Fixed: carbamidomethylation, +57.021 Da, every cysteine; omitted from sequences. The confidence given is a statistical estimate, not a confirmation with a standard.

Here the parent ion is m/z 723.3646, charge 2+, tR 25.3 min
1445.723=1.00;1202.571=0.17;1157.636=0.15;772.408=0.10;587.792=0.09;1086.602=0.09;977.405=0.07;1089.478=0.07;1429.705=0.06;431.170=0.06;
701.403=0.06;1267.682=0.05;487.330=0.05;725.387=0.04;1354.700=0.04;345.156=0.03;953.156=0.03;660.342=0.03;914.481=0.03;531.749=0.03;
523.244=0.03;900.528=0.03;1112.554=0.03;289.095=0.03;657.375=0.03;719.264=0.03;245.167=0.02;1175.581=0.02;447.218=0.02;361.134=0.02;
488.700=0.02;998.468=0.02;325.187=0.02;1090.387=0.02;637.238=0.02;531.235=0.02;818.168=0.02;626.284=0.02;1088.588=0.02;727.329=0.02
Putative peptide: CQAADKAACLLPK
Match confidence: 99%
Molecular formula: C60H104N18O19S2; Calculated mass: 1444.7167 Da; Cleavages seen: 8 of 12; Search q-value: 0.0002; Species: Homo sapiens; Neutral mass: 1444.715 Da; Peptide ends: one end was not made by the enzyme
What each peak is:
- 701.40: y6+
- 900.53: y8+ +KA
- 1086.60: y10+ +AD
- 1157.64: y11+ +A
- 289.10: b2+ +CQ
- 431.17: b4+ +AA
- 488.70: b9++
- 1089.48: b10+ +L
- 1202.57: b11+ +L
- 1267.68: y12-H2O+
- 727.33: b7-H2O+
- 1445.72: precursor+
- 345.16: int. ACL

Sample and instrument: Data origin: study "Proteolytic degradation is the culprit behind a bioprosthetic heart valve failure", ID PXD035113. The sample was sourced from Homo sapiens. The digestion used trypsin. Mass spectrometer used: maXis.